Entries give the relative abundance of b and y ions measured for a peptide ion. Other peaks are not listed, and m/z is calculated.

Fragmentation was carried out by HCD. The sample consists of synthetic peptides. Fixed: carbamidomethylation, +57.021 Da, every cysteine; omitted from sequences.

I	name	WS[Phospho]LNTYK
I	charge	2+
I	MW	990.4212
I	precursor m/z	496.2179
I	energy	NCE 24
m/e | intensity | annotation
:-: | :-: | :-:
147.113 | 36.0 | y1
310.176 | 26.0 | y2
354.085 | 23.0 | b2
411.224 | 23.0 | y3
525.267 | 36.0 | y4
638.351 | 58.0 | y5
805.349 | 100.0 | y6
845.323 | 3.0 | b6
//

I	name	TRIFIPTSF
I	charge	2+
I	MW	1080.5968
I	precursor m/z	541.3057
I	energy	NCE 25
m/e | intensity | annotation
:-: | :-: | :-:
166.086 | 22.0 | y1
253.118 | 34.0 | y2
354.166 | 2.0 | y3
364.726 | 5.0 | b6^2
415.250 | 3.0 | b7^2
451.219 | 52.0 | y4
458.766 | 2.0 | b8^2
518.309 | 7.0 | b4
564.303 | 3.0 | y5
631.393 | 100.0 | b5
829.493 | 33.0 | b7
916.525 | 18.0 | b8
//

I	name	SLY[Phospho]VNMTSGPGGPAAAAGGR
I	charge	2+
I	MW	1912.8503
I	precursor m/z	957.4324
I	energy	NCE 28
m/e | intensity | annotation
:-: | :-: | :-:
175.119 | 6.0 | y1
201.123 | 7.0 | b2
232.140 | 5.0 | y2
289.162 | 27.0 | y3
360.199 | 21.0 | y4
431.236 | 31.0 | y5
444.153 | 94.0 | b3
502.273 | 18.0 | y6
543.221 | 33.0 | b4
657.264 | 27.0 | b5
670.363 | 29.0 | y8
727.385 | 19.0 | y9
788.305 | 26.0 | b6
881.459 | 72.0 | y11
938.480 | 90.0 | y12
1025.512 | 100.0 | y13
1126.560 | 96.0 | y14
1257.600 | 33.0 | y15
1371.643 | 54.0 | y16
1470.712 | 20.0 | y17
//

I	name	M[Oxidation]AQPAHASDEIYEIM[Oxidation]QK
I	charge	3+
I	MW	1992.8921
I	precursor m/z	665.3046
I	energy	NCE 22
m/e | intensity | annotation
:-: | :-: | :-:
147.113 | 3.0 | y1
219.080 | 16.0 | b2
275.171 | 4.0 | y2
347.138 | 27.0 | b3
362.166 | 3.0 | b7^2
405.682 | 5.0 | b8^2
414.202 | 40.0 | y6^2
422.207 | 19.0 | y3
463.195 | 7.0 | b9^2
470.744 | 11.0 | y7^2
515.228 | 1.0 | b5
527.717 | 66.0 | b10^2
535.291 | 23.0 | y4
584.259 | 67.0 | b11^2
652.287 | 3.0 | b6
664.333 | 45.0 | y5
665.790 | 29.0 | b12^2
730.312 | 29.0 | b13^2
740.343 | 4.0 | y12^2
786.854 | 9.0 | b14^2
810.356 | 4.0 | b8
824.388 | 68.0 | y14^2
827.397 | 100.0 | y6
860.371 | 5.0 | b15^2
888.417 | 20.0 | y15^2
923.936 | 8.0 | y16^2
924.401 | 10.0 | b16^2
925.383 | 5.0 | b9
940.481 | 10.0 | y7
1054.426 | 34.0 | b10
1069.523 | 3.0 | y8
1167.510 | 22.0 | b11
1184.550 | 1.0 | y9
//

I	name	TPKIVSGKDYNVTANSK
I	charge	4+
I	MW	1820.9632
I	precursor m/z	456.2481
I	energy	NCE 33
m/e | intensity | annotation
:-: | :-: | :-:
147.113 | 18.0 | y1
199.108 | 9.0 | b2
234.145 | 35.0 | y2
260.640 | 5.0 | y5^2
270.181 | 3.0 | b5^2
313.697 | 2.0 | b6^2
327.203 | 17.0 | b3
348.188 | 34.0 | y3
401.884 | 1.0 | b11^3
419.225 | 70.0 | y4
440.287 | 25.0 | b4
463.769 | 9.0 | b9^2
520.273 | 100.0 | y5
530.282 | 3.0 | b15^3
539.355 | 14.0 | b5
545.301 | 18.0 | b10^2
598.799 | 2.0 | y11^2
602.322 | 16.0 | b11^2
619.341 | 9.0 | y6
626.387 | 4.0 | b6
642.315 | 5.0 | y12^2
651.856 | 3.0 | b12^2
683.409 | 4.0 | b7
733.384 | 3.0 | y7
748.391 | 2.0 | y14^2
811.504 | 1.0 | b8
926.531 | 2.0 | b9
1011.474 | 2.0 | y9
//

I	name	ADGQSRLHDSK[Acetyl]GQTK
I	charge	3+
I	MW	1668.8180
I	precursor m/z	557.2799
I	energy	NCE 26
m/e | intensity | annotation
:-: | :-: | :-:
147.113 | 7.3 | y1
187.071 | 23.2 | b2
244.093 | 3.7 | b3
248.160 | 3.7 | y2
372.151 | 1.2 | b4
403.206 | 1.2 | y7^2
433.217 | 23.2 | b8^2
471.736 | 8.5 | y8^2
490.731 | 28.1 | b9^2
528.278 | 3.7 | y9^2
603.346 | 4.9 | y5
606.328 | 4.9 | y10^2
615.284 | 3.7 | b6
619.300 | 6.1 | b11^2
647.810 | 2.4 | b12^2
649.844 | 39.0 | y11^2
690.378 | 22.0 | y6
711.840 | 12.2 | b13^2
713.873 | 11.0 | y12^2
728.369 | 7.3 | b7
742.384 | 100.0 | y13^2
762.363 | 9.8 | b14^2
799.898 | 39.0 | y14^2
805.405 | 29.3 | y7
865.427 | 2.4 | b8
942.464 | 2.4 | y8
//

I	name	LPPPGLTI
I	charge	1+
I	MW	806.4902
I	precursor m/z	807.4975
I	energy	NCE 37
m/e | intensity | annotation
:-: | :-: | :-:
211.144 | 19.0 | b2
233.150 | 4.0 | y2
308.197 | 6.0 | b3
462.271 | 7.0 | b5
500.308 | 21.0 | y5
575.355 | 2.0 | b6
597.361 | 100.0 | y6
676.403 | 2.0 | b7
694.413 | 29.0 | y7
//

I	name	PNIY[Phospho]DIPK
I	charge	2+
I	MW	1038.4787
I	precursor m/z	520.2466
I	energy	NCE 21
m/e | intensity | annotation
:-: | :-: | :-:
147.113 | 14.0 | y1
212.103 | 60.0 | b2
244.166 | 98.0 | y2
325.187 | 17.0 | b3
357.250 | 76.0 | y3
471.720 | 3.0 | y7^2
568.217 | 8.0 | b4
683.244 | 100.0 | b5
715.306 | 38.0 | y5
796.328 | 83.0 | b6
828.390 | 61.0 | y6
893.380 | 7.0 | b7
942.433 | 56.0 | y7
//